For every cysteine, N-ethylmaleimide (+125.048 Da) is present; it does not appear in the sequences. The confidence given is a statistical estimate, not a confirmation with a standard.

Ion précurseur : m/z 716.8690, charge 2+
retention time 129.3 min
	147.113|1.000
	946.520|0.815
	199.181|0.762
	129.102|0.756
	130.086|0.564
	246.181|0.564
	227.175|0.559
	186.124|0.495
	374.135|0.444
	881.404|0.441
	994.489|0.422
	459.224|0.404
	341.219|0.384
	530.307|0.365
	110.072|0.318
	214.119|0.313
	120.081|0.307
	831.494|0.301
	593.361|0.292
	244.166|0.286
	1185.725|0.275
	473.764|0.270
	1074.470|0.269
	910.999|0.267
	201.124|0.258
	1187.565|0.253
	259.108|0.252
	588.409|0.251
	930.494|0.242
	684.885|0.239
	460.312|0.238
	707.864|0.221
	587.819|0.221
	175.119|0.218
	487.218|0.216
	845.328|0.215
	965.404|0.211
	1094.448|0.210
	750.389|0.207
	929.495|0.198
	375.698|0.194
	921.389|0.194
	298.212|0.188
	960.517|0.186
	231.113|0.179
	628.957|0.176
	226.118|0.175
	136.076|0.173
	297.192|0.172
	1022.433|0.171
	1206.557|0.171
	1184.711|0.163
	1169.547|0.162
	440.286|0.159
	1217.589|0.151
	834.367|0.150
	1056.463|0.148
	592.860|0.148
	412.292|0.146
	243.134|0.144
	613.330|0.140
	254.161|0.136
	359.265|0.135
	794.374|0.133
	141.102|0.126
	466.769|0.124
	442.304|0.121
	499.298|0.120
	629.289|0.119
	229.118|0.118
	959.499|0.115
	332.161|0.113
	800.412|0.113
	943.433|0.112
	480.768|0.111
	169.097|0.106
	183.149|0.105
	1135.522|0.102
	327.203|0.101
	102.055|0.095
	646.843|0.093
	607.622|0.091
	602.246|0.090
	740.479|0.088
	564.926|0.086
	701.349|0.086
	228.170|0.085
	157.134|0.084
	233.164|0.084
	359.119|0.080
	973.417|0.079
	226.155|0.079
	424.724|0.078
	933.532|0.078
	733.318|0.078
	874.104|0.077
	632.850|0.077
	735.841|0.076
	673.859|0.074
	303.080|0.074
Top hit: [Gln->pyro-Glu]-QFDIDNEKTIVK
Chance of being right: 99%
Elemental formula: C64H101N15O22 | Monoisotopic mass: 1431.7246 Da | Explained intensity: 43% | Bond coverage: 9 of 11 | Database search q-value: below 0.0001 | Species: Drosophila melanogaster | Precursor neutral mass: 1431.723 Da
Peak annotations: Imm-E = 102.06, Imm-F = 120.08, y1-H2O = 129.10, y1-NH3 = 130.09, y1 = 147.11, y2-H2O = 228.17, a2 = 231.11, y2 = 246.18, b2 = 259.11, internal-DNE = 359.12, y3 = 359.27, b3 = 374.14, y4-H2O = 442.30, a4 = 459.22, y4 = 460.31, y8++ = 473.76, b4 = 487.22, y9++ = 530.31, y10++ = 587.82, y5 = 588.41, b5 = 602.25, precursor-H2O++ = 707.86, y7 = 831.49, b7 = 845.33, y8-NH3 = 929.50, y8 = 946.52, b8 = 973.42, b9-H2O = 1056.46, b9 = 1074.47, b10-H2O = 1169.55, b10 = 1187.57
Likely also present: LLNVISSGENM[Oxidation]LK, 2+, precursor 717.39. Ions: b2 = 227.18, b3 = 341.22, b4 = 440.29, y7 = 794.37, y8 = 881.40, y9 = 994.49

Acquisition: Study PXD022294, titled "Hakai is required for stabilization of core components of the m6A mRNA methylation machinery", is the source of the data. Sample from Drosophila melanogaster. Experimental condition: strain: S2R+; material: cells; genotype: control knockdown (lacZ dsRNA). Peptides were generated by digestion with trypsin. Fragmentation was carried out by HCD, with Q Exactive Plus as the instrument.